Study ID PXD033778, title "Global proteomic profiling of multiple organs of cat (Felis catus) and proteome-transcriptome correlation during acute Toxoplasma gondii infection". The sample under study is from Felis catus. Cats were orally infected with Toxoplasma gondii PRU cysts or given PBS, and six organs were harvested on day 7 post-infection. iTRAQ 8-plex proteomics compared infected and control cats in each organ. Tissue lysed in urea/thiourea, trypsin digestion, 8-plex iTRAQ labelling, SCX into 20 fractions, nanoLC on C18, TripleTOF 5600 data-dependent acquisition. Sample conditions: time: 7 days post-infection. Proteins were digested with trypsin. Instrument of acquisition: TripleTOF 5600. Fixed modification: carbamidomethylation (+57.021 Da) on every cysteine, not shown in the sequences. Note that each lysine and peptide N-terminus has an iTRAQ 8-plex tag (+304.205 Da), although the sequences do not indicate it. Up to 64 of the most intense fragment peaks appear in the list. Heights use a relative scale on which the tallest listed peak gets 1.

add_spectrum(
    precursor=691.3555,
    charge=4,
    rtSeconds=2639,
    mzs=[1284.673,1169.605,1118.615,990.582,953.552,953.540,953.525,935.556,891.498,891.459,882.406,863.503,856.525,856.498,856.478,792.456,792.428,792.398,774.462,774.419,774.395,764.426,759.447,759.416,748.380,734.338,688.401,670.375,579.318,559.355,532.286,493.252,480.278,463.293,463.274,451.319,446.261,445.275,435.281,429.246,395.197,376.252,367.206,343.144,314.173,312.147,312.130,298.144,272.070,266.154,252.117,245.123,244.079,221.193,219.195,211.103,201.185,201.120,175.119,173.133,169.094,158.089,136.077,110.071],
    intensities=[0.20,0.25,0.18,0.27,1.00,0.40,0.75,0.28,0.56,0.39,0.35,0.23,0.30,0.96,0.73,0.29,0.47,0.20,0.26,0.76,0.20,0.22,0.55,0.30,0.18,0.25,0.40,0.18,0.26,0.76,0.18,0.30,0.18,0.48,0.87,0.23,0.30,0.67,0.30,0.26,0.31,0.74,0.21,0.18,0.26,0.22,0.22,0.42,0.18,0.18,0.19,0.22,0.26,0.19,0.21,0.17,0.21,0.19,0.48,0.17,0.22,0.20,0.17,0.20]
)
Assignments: 175.12 is y1, 245.12 is y2-NH3, 314.17 is internal AEL, 376.25 is b1, 429.25 is y4-NH3, 435.28 is a2, 445.28 is b2-H2O, 463.27 is b2, 559.36 is y5, 579.32 is internal PPAELA, 670.38 is y6-H2O, 688.40 is y6, 759.45 is y7, 764.43 is a5, 774.42 is b5-H2O, 792.43 is b5, 856.50 is y8, 863.50 is a6, 891.50 is b6, 953.54 is y9, 1118.62 is b8, 1169.61 is y11
Call: ASPMTVVQCTVDSEPPAELALSR - 99%
Modifications: only the fixed ones
Chemical formula: C110[13C]7H196N31[15N]O40S2
Theoretical neutral mass: 2761.3933 Da
Precursor error: -0.2 ppm
Share of listed intensity explained: 46%
Bond coverage: 12 of 22
Protein: Sialic acid binding Ig like lectin 1 (SIGLEC1, A0ABI7YHE5)
Position in protein: 1400-1422
Neutral mass: 2761.393 Da
Residues the ladder does not order: P3-T5, V7-Q8, C9-D12, S13-E14, L19-S22